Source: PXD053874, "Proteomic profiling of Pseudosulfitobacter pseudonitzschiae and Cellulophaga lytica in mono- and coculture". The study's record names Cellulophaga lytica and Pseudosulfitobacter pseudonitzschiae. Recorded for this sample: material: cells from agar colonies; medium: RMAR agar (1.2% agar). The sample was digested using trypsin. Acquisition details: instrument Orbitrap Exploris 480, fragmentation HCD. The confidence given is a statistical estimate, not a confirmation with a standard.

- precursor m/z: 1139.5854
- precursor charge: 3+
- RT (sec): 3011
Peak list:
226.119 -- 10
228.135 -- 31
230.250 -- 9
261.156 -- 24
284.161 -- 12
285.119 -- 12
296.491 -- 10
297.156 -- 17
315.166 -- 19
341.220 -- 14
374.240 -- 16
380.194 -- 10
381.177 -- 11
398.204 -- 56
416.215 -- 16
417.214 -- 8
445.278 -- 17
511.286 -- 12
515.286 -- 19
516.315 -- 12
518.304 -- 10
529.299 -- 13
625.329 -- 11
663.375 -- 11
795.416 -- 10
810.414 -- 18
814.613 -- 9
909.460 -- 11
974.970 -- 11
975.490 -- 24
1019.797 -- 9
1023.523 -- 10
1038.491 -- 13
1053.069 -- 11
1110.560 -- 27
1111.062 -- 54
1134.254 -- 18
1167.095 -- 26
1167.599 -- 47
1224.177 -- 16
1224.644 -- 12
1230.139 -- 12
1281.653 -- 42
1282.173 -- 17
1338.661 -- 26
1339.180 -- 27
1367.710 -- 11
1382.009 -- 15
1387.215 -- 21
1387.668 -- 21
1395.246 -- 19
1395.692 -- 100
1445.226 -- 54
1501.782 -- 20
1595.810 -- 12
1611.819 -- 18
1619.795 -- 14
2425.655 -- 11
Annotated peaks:
- 228.135: b2
- 261.156: y2
- 297.156: b3-H2O
- 315.166: b3
- 374.240: y3
- 398.204: b4-H2O
- 416.215: b4
- 445.278: y4
- 511.286: b5-H2O
- 516.315: y5
- 529.299: b5
- 663.375: y6
- 810.414: y14²⁺
- 909.460: y8
- 974.970: y17²⁺
- 1038.491: y9
- 1110.560: y20²⁺
- 1111.062: y20²⁺ 13C
- 1167.095: y21²⁺
- 1167.599: y21²⁺ 13C
- 1619.795: y14
Likeliest peptide: INSTLVNNDILGTLTNNPDQKLEDMFAAINK, 99%
Error: +1.5 ppm | Share of listed intensity explained: 41% | Cleavages seen: 15 of 30 | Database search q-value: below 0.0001 | From protein: 3,4-dihydroxy-2-butanone 4-phosphate synthase (ribB, F0RDB2) | Taxon: Cellulophaga lytica | Measured neutral mass: 3415.734 Da